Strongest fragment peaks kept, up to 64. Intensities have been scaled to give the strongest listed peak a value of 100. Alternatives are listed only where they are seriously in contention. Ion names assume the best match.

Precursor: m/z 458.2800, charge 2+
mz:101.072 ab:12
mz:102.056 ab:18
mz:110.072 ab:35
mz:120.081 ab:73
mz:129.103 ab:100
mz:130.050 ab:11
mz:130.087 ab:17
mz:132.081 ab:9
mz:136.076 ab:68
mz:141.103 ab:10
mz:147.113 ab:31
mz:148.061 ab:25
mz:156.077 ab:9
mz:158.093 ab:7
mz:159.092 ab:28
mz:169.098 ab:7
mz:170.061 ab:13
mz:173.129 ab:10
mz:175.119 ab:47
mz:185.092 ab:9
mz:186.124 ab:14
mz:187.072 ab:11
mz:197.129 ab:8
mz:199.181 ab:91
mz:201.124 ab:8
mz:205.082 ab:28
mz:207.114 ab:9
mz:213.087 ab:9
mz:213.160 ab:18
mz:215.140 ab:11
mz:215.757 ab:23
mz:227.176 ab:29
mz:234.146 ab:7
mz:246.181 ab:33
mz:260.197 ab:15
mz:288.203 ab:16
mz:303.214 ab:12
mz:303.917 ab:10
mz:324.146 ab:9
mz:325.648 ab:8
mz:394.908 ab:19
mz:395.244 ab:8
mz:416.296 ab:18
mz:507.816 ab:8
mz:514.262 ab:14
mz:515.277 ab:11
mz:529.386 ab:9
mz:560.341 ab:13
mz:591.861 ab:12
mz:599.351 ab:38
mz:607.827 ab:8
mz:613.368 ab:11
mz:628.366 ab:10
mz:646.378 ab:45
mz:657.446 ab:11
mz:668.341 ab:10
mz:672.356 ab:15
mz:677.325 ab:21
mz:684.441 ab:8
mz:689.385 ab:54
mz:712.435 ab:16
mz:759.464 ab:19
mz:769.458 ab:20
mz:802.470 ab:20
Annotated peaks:
mz,ion
147.11,y1 +K
560.34,y5
689.39,y6 +E
802.47,y7 +I
227.18,b2 +LI
712.44,b6
769.46,b7 +G
129.10,y1-H2O
130.09,y1-NH3
186.12,y2-H2O
672.36,y6-NH3
199.18,a2
102.06,immonium E
Likeliest peptide: LIEEKVGK
Chance of being right: 0.95
Precursor mass error: +1.9 ppm
Bond coverage: 5 of 7
Observed mass: 914.545 Da

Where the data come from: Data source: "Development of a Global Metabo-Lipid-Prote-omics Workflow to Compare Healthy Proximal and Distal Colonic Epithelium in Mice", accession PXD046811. The sample comes from Mus musculus. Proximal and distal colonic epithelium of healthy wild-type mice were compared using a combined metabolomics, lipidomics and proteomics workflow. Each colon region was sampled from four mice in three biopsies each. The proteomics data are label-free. The protease here was trypsin. Data were collected with HCD fragmentation on Q Exactive HF-X.